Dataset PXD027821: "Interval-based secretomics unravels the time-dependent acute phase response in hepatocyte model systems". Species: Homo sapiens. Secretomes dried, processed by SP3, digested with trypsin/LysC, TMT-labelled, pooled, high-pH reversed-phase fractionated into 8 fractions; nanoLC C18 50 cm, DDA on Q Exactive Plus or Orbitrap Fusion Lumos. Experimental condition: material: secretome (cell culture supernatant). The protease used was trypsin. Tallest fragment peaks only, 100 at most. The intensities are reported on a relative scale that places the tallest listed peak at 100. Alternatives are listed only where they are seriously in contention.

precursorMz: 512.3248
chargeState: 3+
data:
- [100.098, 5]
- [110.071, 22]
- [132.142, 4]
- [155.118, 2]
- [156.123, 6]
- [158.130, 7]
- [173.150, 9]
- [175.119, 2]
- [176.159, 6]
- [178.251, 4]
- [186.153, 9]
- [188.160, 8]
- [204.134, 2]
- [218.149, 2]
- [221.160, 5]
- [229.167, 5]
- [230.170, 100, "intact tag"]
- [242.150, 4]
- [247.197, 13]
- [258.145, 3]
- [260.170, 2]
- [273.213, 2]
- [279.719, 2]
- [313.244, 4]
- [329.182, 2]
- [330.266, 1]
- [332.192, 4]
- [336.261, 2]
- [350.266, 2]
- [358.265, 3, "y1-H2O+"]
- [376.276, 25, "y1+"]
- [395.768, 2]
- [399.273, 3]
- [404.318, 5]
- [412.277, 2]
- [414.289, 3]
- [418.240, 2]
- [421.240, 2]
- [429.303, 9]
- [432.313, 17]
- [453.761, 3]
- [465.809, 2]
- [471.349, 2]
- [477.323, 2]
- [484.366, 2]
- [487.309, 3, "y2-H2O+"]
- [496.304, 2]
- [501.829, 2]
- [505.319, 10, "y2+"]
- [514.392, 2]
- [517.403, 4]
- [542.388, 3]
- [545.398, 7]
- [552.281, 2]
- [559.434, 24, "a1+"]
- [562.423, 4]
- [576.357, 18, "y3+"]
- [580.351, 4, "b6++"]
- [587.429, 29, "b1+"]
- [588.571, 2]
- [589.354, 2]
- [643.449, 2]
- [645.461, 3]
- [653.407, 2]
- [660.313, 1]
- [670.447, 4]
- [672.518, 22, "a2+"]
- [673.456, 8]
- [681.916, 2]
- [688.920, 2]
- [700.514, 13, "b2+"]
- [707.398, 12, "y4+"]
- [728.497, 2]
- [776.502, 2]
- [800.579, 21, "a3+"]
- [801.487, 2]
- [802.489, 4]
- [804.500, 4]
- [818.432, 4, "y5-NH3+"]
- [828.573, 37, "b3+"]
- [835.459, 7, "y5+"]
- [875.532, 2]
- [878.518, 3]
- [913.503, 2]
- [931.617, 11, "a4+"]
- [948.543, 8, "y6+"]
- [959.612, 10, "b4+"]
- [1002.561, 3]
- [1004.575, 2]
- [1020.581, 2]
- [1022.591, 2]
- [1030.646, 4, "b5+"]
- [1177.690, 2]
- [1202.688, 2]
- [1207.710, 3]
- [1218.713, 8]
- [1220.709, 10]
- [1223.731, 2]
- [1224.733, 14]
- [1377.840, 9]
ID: [TMT6plex]-K[TMT6plex]LQMAEK[TMT6plex] (prob. 0.99)
Monoisotopic mass: 1533.9521 Da; Precursor mass error: +0.3 ppm; Share of listed intensity explained: 53%; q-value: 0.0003; Precursor neutral mass: 1533.953 Da